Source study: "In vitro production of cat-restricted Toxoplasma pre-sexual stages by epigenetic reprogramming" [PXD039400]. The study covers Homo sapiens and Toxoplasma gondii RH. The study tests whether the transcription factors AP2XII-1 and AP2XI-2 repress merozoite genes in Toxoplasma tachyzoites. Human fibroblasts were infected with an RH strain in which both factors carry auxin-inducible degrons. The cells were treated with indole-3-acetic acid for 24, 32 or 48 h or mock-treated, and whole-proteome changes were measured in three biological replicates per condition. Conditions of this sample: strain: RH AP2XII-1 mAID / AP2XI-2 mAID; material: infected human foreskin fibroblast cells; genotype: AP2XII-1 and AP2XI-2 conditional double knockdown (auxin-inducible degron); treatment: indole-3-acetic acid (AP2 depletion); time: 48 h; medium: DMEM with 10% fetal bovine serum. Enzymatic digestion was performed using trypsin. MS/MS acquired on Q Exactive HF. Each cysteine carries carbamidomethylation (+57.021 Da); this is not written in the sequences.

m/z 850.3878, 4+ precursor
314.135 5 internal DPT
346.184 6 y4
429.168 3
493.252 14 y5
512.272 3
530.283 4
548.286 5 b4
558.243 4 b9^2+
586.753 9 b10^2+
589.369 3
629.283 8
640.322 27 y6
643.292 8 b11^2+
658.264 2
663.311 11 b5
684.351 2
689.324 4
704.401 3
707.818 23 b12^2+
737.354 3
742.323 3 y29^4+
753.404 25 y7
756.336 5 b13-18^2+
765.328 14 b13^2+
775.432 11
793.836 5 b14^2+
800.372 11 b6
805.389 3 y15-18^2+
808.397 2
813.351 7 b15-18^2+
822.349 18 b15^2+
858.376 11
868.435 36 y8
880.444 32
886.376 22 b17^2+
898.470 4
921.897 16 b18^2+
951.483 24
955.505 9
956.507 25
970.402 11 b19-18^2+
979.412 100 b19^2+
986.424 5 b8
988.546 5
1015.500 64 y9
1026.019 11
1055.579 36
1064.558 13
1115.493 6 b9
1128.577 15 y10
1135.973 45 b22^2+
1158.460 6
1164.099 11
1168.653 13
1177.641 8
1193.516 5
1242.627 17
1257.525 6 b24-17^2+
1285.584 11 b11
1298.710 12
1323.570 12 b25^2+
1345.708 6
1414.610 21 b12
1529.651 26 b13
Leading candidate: RIYDDHGEEGLEN[Deamidated]GGAGADPTDIFDLFFGGGR (99%)
Formula: C148H212N40O53
Mass error: +2.9 ppm
Source protein: DnaJ domain-containing protein (BN1205_095340, A0A125YKU7)
Protein positions: 84-115
Order not fixed by the main ion series: R1-Y3, G7-E8, A16-G17, P20-D22, G29-R32